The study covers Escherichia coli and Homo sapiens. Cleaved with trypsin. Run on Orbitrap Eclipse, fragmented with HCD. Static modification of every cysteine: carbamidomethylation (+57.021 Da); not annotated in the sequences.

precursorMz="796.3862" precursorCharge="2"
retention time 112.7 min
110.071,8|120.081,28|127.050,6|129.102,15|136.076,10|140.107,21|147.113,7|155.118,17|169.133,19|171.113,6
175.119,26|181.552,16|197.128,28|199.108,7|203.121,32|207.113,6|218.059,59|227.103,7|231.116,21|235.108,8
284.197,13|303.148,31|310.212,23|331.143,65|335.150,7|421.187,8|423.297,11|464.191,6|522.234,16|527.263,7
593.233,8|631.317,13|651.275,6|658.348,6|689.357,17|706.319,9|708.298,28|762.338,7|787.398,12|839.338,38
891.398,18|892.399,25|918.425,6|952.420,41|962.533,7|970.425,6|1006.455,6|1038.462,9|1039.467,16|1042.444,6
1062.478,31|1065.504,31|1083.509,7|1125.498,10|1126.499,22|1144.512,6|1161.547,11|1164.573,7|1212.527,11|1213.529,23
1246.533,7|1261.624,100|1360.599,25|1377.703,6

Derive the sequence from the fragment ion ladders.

The precursor, m/z 796.3862 with charge state 2+, has neutral mass 1590.758 Da.

y series from the C-terminal end, starting value H2O + H+ (19.018):
y1 147.113: +128.095 = K
y(n) 421.187: +274.074 = maybe C(+57.02) + N; order not shown
y(n) 522.234: +101.047 = T
y(n) 651.275: +129.041 = E
y(n) 708.298: +57.023 = G
y(n) 839.338: +131.040 = M
y(n) 952.420: +113.082 = L/I
y(n) 1065.504: +113.084 = L/I
y(n) 1164.573: +99.069 = V
y(n) 1261.624: +97.051 = P
What remains between the final y ion and the whole peptide (MH+)? 330.14 = a stretch of undetermined residues

b ions: N-terminus first, starting mass one proton (1.007):
b2 218.059: +217.052 = maybe C(+57.02) + G; order not shown
b3 331.143: +113.084 = L/I
b5 527.263: +196.120 = maybe P + V; order not shown

Together the steps give [217.052]LPVLLMGET[274.074]K, with each open stretch written as its mass. Read L as L or I.

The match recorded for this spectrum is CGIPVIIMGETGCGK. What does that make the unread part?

217.052 = C(+57.02)G (calculated 217.052)
274.074 = GC(+57.02)G (calculated 274.074)
Calculated mass 1590.757 Da; observed 1590.758 Da.

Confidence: 0.99
Identified fragments: y1 = 147.113; y4 = 421.187; y5 = 522.234; y6 = 651.275; y7 = 708.298; y8 = 839.338; y9 = 952.420; y10 = 1065.504; y11 = 1164.573; y12 = 1261.624; y12²⁺ = 631.317; b2 = 218.059; b3 = 331.143; b5 = 527.263; y1-H2O = 129.102; a3 = 303.148; internal PV-CO = 169.133; internal GI = 171.113; internal PV = 197.128; internal IPV = 310.212; internal IPVI = 423.297
Likely interfering peptide: VMFSSFGQIEECR (2+), giving y1 = 175.119; b2 = 231.116; y2 = 335.150; y3 = 464.191; y4 = 593.233; y5 = 706.319; y7 = 891.398; y8 = 1038.462; y9 = 1125.498; y10 = 1212.527